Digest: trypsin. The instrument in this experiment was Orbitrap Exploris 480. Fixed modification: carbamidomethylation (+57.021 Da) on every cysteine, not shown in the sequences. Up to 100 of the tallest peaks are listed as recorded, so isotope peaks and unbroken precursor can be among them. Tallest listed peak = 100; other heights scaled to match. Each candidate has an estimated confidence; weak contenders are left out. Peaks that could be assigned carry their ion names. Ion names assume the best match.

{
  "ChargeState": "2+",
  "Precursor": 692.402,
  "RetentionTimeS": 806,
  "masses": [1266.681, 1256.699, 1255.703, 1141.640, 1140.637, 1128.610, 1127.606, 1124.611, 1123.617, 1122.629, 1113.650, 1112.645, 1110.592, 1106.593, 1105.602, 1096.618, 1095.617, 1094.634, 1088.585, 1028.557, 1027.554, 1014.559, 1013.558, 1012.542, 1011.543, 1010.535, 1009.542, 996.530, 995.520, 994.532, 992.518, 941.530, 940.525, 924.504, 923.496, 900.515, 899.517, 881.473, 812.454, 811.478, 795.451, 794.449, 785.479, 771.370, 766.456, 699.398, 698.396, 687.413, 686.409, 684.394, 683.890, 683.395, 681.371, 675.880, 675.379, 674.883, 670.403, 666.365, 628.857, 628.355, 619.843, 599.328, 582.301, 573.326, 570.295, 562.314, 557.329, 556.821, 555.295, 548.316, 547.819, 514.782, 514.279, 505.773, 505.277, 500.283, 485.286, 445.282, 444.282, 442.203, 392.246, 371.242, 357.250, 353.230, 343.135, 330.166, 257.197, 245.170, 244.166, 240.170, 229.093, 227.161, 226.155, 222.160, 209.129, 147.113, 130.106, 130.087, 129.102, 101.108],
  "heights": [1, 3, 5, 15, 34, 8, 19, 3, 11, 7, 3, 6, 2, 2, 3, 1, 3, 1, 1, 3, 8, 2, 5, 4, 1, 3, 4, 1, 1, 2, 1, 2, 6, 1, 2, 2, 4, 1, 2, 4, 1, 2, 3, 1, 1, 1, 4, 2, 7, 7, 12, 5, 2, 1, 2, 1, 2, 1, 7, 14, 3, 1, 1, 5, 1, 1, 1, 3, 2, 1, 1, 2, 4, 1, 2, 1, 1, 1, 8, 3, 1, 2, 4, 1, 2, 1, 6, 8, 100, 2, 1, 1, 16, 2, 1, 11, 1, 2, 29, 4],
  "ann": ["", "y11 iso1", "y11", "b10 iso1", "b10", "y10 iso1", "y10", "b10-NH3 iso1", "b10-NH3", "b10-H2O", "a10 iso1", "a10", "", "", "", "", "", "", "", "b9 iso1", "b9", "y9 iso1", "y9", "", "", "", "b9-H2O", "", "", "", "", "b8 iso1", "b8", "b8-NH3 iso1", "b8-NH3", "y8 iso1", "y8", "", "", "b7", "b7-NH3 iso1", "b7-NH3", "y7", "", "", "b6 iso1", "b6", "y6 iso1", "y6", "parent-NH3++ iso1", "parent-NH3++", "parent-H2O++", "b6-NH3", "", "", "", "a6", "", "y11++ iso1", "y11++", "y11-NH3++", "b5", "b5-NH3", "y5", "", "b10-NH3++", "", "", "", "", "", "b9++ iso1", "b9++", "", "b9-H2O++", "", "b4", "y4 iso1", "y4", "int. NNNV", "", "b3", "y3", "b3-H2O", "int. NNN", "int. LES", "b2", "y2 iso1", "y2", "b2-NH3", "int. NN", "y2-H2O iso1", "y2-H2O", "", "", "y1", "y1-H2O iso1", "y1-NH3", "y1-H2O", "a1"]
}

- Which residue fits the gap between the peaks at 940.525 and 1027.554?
  The difference is 87.029, which corresponds to serine (S), residue mass 87.032.

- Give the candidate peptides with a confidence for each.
  KKNNNVLESLPK
How sure: 0.99

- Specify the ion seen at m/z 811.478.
  m/z 811.478 represents b7, namely the first 7 residues (KKNNNVL), charge 1+.

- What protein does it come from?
  Protein DIA2 (DIA2, Q08496), residues 183 to 194.

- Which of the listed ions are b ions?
  b2, b3, b4, b5, b6, b7, b8, b9 and b10.

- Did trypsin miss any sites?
  Missed cleavages: 2; C-terminal to K1 and K2.